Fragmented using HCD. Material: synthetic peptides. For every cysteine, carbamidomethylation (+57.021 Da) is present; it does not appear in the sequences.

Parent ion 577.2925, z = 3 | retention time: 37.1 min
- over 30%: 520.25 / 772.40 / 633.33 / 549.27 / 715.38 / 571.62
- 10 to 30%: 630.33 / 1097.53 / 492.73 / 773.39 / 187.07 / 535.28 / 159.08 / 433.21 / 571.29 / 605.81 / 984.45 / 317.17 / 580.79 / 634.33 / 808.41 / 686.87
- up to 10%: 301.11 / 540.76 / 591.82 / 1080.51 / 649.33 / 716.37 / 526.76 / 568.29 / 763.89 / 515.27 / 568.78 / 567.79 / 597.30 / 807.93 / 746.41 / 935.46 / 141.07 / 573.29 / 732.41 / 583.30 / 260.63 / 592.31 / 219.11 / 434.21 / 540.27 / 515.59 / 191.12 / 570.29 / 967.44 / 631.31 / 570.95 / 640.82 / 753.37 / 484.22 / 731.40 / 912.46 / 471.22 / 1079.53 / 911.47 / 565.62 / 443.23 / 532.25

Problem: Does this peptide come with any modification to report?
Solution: Negative.

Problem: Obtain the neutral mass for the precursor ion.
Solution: 1728.856 Da. Working: subtract the proton mass 1.00728 from the m/z, then multiply by 3.

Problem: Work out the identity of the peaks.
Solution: 159.08 = a_2 | 187.07 = b_2 | 260.63 = y_5++ | 301.11 = b_3 | 317.17 = y_6++ | 433.21 = y_4 | 443.23 = a_5 | 471.22 = b_5 | 484.22 = b_9-NH3++ | 492.73 = b_9++ | 515.27 = y_14+++ | 520.25 = y_5 | 540.27 = b_10-H2O++ | 540.76 = b_10-NH3++ | 549.27 = b_10++ | 570.29 = b_6 | 571.29 = prec-H2O+++ | 571.62 = prec-NH3+++ | 580.79 = y_10++ | 597.30 = b_11-NH3++ | 605.81 = b_11++ | 630.33 = y_11++ | 633.33 = y_6 | 649.33 = b_12++ | 686.87 = y_12++ | 715.38 = y_13++ | 746.41 = y_7 | 763.89 = y_14-NH3++ | 772.40 = y_14++ | 984.45 = b_9 | 1079.53 = b_10-H2O | 1080.51 = b_10-NH3 | 1097.53 = b_10

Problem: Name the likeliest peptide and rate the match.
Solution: DANGLVHYNIISGNSR - 99%